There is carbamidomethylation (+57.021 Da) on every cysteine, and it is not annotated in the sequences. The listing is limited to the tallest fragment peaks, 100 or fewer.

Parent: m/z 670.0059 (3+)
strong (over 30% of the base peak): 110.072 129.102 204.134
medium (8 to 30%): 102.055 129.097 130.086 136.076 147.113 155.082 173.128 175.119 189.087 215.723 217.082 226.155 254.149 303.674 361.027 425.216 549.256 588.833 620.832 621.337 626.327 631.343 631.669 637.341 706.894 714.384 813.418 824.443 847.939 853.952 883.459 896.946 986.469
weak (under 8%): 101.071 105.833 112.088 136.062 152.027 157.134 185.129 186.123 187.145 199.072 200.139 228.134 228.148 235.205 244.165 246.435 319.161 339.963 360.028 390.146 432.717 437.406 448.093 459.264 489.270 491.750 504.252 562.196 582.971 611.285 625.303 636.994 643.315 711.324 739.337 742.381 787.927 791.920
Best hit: KAQNLLKQYS(+79.97)QHGLDGK [0.98]
Elemental formula: C84H139N26O29P; Precursor error: +1.0 ppm; Intensity explained: 39%; Cleavages seen: 6 of 16; Protein's organism: Homo sapiens; Measured neutral mass: 2006.996 Da; Stretches of unproven order: K1-A2, Q3-Q11, G13-L14
Annotated peaks: {"y1-H2O": 129.102, "y2": 204.134, "imm. H": 110.072, "y9-H3PO4": 986.469, "b15-H3PO4²⁺": 853.952, "p-H3PO4³⁺": 637.341, "imm. Y": 136.076, "y1": 147.113, "y6": 626.327, "b4-NH3": 425.216, "y1-NH3": 130.086, "y14-H3PO4²⁺": 791.920, "y5": 489.270, "y3": 319.161, "y2-H2O": 186.123, "b2": 200.139, "imm. Q": 101.071}

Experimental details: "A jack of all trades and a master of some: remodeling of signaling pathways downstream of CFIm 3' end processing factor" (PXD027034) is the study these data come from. Species sampled: Homo sapiens. Sample conditions: material: cultured cells (cell line). The mass spectrometer used for acquisition was Q Exactive HF.